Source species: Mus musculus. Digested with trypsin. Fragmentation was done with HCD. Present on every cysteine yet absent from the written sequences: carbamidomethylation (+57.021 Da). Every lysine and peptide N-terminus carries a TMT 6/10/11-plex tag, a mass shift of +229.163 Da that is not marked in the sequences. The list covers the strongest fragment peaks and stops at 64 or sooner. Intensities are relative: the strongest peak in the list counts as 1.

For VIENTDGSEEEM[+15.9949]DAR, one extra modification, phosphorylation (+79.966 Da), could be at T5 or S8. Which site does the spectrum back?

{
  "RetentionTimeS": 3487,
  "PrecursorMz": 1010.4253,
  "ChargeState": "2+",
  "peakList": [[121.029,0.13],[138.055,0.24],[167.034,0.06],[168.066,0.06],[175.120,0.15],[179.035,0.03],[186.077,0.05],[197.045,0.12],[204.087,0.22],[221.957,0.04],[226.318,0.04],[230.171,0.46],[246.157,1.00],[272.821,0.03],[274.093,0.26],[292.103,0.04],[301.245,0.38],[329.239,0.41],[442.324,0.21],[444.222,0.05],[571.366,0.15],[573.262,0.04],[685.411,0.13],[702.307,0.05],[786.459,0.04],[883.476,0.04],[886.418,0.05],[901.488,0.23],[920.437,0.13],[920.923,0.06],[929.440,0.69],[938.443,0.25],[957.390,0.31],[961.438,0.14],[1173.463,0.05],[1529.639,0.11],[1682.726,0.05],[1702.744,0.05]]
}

The answer is S8, corresponding to VIENTDGS[+79.9663]EEEM[+15.9949]DAR. The observation of b5 at 786.459 and b6 at 901.488 is consistent with S8 and inconsistent with T5.

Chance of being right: 0.99
Marked peaks: 175.12 -> y1; 246.16 -> y2; 329.24 -> b1; 442.32 -> b2; 571.37 -> b3; 685.41 -> b4; 786.46 -> b5; 901.49 -> b6; 444.22 -> y4-CH4SO; 573.26 -> y5-CH4SO; 702.31 -> y6-CH4SO; 883.48 -> b6-H2O; 301.25 -> a1; 961.44 -> precursor-H3PO4++; 230.17 -> whole tag